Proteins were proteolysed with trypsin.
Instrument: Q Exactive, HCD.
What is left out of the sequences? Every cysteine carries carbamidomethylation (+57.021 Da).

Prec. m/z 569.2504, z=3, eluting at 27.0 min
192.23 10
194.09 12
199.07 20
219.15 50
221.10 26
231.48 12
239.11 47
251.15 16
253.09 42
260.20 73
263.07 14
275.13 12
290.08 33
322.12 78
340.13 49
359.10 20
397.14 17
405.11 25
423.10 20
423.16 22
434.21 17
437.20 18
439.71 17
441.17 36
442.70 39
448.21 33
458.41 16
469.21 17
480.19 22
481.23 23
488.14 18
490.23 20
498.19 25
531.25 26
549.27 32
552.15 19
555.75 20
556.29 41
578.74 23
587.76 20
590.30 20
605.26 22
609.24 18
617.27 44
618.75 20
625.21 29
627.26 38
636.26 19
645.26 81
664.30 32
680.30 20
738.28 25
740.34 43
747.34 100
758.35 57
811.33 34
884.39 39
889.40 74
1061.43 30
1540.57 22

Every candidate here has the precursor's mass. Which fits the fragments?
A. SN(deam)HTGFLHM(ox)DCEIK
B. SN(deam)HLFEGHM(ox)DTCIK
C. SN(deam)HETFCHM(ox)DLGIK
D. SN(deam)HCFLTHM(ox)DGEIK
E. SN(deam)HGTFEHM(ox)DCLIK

The answer is A.

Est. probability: 95%
Peak annotations: {"y_2": 260.20, "y_4": 549.27, "y_5": 664.30, "y_6": 811.33, "y_8 2+": 531.25, "b_3": 340.13, "b_4": 441.17, "b_5": 498.19, "b_6": 645.26, "b_7": 758.35, "b_8 2+": 448.21, "y_6-CH4SO": 747.34, "y_7-CH4SO": 884.39, "b_3-H2O": 322.12, "b_4-H2O": 423.16, "b_5-H2O": 480.19, "b_6-H2O": 627.26, "b_7-H2O": 740.34, "a_6": 617.27, "DCE internal": 405.11, "M(ox)DC internal": 423.10, "M(ox)DCE internal": 552.15}